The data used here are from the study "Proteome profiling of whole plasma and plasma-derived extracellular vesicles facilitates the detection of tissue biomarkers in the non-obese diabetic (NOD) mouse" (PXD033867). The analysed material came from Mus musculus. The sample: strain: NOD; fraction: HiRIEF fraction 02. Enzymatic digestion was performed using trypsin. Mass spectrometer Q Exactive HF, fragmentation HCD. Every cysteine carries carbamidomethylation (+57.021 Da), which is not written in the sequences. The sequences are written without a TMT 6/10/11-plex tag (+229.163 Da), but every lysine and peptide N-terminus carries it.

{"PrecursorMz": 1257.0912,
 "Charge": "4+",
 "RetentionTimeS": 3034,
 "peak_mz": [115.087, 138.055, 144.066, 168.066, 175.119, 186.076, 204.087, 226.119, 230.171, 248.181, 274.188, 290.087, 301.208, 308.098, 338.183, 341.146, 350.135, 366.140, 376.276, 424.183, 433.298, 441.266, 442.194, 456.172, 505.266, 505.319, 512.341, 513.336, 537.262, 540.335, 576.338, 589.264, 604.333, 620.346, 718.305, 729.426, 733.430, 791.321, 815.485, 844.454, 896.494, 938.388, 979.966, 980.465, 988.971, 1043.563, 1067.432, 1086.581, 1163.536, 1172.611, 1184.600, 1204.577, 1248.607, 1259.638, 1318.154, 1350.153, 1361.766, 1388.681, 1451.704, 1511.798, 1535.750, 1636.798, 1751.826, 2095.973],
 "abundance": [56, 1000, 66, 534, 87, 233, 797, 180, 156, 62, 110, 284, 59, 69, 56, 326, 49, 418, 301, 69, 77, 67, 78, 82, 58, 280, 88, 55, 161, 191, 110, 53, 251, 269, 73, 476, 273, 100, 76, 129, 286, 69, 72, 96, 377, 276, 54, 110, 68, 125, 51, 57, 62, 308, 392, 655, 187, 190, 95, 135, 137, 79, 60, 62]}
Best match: no reliable match